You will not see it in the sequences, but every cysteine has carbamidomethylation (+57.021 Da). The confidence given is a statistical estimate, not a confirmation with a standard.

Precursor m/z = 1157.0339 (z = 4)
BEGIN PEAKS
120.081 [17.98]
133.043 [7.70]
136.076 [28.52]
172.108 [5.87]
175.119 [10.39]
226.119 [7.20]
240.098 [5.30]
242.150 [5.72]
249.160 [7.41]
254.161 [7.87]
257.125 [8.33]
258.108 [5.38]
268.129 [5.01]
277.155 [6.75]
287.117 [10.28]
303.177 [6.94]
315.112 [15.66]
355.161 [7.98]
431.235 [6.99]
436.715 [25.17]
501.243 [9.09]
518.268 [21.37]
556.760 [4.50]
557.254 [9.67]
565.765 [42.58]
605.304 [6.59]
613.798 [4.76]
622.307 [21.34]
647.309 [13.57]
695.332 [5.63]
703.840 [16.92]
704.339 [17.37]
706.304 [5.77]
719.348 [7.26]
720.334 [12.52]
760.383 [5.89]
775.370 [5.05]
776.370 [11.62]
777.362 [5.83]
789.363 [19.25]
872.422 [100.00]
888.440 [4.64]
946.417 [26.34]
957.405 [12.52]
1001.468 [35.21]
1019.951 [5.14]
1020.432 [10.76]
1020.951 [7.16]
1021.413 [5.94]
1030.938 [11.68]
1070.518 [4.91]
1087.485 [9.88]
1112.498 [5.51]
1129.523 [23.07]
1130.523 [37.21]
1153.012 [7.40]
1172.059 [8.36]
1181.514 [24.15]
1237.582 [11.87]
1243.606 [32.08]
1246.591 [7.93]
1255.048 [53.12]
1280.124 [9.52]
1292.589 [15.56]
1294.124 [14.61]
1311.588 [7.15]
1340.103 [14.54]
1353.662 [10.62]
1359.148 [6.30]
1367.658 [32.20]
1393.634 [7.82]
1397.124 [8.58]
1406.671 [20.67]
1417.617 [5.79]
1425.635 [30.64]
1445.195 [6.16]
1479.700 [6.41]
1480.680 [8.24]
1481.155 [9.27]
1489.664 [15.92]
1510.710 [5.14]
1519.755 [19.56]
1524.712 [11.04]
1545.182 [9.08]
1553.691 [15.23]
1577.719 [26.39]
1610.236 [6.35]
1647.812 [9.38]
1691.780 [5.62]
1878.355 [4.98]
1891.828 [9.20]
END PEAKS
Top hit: not identified

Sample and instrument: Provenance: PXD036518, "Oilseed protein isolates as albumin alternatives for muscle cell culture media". Conditions of this sample: organism: Glycine max; material: soybean protein isolate; extract: alkaline extraction, acid precipitation, soluble at pH 7.2, ultrafiltration 3 kDa. The peptides result from digestion with trypsin. Fragmentation by HCD; spectra measured on Orbitrap Exploris 480.